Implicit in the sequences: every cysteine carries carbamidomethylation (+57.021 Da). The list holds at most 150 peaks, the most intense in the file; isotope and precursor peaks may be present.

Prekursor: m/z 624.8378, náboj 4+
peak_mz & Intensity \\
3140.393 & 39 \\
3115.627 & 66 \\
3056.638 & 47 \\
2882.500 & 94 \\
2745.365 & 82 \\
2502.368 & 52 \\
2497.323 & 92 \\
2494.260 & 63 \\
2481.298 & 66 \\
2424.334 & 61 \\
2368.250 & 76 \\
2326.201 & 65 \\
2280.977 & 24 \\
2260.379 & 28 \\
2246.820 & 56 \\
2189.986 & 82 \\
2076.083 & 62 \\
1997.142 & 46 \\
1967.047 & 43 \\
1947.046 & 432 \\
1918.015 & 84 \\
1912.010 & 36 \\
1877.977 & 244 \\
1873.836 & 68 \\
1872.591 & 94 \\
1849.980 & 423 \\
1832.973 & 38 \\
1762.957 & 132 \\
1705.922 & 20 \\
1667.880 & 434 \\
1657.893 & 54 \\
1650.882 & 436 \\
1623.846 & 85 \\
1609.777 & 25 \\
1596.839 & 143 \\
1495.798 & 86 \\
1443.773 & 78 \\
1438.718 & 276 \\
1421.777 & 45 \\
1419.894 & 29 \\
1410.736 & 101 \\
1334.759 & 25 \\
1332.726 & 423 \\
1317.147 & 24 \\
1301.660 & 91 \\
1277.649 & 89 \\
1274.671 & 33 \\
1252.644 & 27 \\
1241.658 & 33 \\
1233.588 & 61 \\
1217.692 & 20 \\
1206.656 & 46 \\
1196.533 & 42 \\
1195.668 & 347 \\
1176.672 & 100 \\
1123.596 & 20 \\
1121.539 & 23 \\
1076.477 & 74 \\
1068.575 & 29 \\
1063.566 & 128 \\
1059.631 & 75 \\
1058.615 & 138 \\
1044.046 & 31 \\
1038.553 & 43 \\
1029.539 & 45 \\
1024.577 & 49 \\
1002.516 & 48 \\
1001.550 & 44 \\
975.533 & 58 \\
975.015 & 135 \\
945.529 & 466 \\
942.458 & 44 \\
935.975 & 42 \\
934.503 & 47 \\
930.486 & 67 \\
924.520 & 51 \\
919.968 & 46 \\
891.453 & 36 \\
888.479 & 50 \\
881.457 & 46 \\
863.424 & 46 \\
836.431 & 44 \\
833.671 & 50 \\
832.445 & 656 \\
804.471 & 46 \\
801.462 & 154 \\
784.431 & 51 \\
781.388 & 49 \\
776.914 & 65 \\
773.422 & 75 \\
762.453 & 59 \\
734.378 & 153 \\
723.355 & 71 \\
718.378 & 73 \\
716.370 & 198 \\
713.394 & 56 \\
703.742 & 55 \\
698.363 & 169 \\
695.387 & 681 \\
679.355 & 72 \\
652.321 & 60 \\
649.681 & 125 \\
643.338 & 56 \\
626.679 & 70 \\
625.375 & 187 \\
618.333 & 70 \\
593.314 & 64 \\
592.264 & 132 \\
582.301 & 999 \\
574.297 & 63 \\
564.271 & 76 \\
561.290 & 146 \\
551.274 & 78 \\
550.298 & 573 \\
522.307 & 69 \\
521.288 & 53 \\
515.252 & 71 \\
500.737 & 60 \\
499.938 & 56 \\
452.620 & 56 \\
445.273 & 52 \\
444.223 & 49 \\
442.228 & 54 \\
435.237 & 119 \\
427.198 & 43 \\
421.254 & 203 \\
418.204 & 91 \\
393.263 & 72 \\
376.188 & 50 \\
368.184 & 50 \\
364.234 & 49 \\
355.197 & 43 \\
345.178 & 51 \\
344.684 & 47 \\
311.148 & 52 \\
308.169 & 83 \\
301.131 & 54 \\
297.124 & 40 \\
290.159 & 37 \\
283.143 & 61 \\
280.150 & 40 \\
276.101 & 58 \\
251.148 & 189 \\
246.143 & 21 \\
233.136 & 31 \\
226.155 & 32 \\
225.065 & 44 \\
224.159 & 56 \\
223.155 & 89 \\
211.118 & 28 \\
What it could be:
1. HIGIEPS[Dehydrated]LATYHHIIHLFYPR (prob. 80%)
2. HIGIEPSLAT[Dehydrated]YHHIIHLFYPR (prob. 5%)
Peak labels under the best match:
582.30  y4
695.39  y5
832.45  y6
550.30  b5
945.53  y7
1667.88  y13
1947.05  y16
1849.98  y15
1332.73  y10
1195.67  y9
1438.72  b13
421.25  b4
716.37  b7
251.15  b2
698.36  b7-H2O
1596.84  y12
1058.62  y8
1762.96  y14-H2O
649.68  y16+++
435.24  y3
1301.66  b12
418.20  y3-NH3
223.16  a2
1495.80  y11
308.17  b3
551.27  internal-YHHI
393.26  a4
2076.08  y17
283.14  y4-NH3++
301.13  internal-YH
521.29  y8-NH3++
364.23  internal-HII
1029.54  y17-H2O++
1001.55  b10
355.20  internal-S[Dehydrated]LAT
1038.55  y17++
1832.97  y15-NH3
290.16  b3-H2O
233.14  b2-H2O
1123.60  y19++

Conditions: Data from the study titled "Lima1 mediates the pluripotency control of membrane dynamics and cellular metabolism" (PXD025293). The biological source of the sample is Mus musculus. Experimental condition: treatment: proximity-dependent biotinylation of Lima1 interactors; extract: anti-biotin antibody enrichment of biotinylated peptides. Digestion was done with trypsin. The instrument in this experiment was timsTOF Pro. Note that fragments of known charge are reported as if singly charged.